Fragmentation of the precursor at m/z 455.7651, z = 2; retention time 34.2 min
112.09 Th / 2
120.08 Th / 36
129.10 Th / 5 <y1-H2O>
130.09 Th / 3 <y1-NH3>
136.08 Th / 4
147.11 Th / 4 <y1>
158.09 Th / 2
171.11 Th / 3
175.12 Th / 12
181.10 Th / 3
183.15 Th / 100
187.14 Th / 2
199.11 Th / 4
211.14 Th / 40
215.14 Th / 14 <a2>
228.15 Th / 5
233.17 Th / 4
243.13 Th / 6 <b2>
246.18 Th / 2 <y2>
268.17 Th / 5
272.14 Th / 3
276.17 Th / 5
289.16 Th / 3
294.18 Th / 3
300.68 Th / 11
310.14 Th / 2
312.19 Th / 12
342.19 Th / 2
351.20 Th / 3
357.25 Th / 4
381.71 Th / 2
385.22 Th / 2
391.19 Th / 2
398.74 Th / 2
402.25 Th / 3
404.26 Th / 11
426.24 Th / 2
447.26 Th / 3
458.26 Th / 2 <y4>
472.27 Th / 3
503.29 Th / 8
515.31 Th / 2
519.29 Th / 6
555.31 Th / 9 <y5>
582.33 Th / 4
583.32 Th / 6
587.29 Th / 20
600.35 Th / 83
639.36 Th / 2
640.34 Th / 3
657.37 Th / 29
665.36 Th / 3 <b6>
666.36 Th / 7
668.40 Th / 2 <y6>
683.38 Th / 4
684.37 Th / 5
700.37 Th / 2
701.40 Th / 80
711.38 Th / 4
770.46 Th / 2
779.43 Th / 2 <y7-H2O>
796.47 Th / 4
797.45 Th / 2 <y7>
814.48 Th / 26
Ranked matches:
* IELPPDVK [0.90]
Monoisotopic mass: 909.5171 Da
Precursor mass error: -1.6 ppm
Intensity explained: 8%
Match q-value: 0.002
Neutral mass: 909.516 Da

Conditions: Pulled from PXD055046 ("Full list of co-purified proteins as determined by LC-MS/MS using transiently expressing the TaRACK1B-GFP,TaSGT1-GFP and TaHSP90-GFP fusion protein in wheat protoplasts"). Organism(s): Triticum aestivum. The sample: material: protoplasts; genotype: transient expression of TaSGT1-GFP; treatment: bait TaSGT1-GFP; time: 16 h after transfection; extract: immunoprecipitation eluate. Digest: trypsin. Peptides were fragmented with HCD.